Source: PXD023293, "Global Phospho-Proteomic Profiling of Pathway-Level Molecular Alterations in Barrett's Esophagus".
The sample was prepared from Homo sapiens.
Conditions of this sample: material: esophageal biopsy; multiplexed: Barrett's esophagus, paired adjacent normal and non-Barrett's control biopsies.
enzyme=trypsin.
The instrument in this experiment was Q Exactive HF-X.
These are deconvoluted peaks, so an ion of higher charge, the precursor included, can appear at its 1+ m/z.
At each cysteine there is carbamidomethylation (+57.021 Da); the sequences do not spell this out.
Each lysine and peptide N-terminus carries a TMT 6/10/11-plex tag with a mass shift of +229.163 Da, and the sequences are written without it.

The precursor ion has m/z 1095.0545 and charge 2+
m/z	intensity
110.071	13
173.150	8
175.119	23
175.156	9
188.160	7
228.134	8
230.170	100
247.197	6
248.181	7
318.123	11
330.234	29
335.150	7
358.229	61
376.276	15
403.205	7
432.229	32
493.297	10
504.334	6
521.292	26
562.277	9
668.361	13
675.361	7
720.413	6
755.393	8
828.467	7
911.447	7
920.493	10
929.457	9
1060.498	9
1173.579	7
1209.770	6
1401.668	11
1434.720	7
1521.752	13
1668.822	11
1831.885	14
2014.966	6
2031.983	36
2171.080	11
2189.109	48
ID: QYFSSSMLNNIINLCR (confidence 99%)
Mods: only the fixed ones
Chemical formula: C92[13C]4H154N25[15N]O28S2
Precursor error: -1.3 ppm
Explained intensity: 70%
Protein match: Plakophilin-1 (PKP1, Q13835)
Position in protein: 678-693
Organism: Homo sapiens
Precursor neutral mass: 2188.094 Da
Order not fixed by the main ion series: N13-L14
Annotation: 175.119 y1 | 335.150 y2 | 562.277 y4 | 675.361 y5 | 1434.720 y12 | 1521.752 y13 | 1668.822 y14 | 1831.885 y15 | 358.229 b1 | 521.292 b2 | 668.361 b3 | 755.393 b4 | 929.457 b6 | 1060.498 b7 | 1173.579 b8 | 1401.668 b10 | 318.123 y2-NH3 | 911.447 b6-H2O | 330.234 a1 | 493.297 a2 | 2189.109 prec | 228.134 int(LN) | 230.170 cleaved tag